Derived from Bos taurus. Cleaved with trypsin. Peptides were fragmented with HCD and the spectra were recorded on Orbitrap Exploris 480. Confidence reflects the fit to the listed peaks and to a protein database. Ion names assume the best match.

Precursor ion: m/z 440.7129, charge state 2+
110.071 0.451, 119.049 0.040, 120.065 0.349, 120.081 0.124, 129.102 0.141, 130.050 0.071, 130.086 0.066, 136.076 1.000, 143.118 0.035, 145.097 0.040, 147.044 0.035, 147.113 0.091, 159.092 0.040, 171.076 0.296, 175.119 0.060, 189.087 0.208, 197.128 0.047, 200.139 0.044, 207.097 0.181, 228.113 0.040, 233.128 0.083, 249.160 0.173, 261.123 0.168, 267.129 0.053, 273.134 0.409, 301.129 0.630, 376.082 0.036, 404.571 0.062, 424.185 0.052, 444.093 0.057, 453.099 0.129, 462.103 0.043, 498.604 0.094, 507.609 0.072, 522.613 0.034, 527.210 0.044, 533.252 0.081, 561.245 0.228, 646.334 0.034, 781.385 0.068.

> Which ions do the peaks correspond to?
120.065	y1 +T
207.097	y2 +S
301.129	b2 +HY
561.245	b4 +PY
189.087	y2-H2O
273.134	a2
533.252	a4
233.128	internal-YP-CO
261.123	internal-YP
424.185	internal-YPY
110.071	imm(H)
136.076	imm(Y)

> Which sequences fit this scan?
HYPYIST (0.95)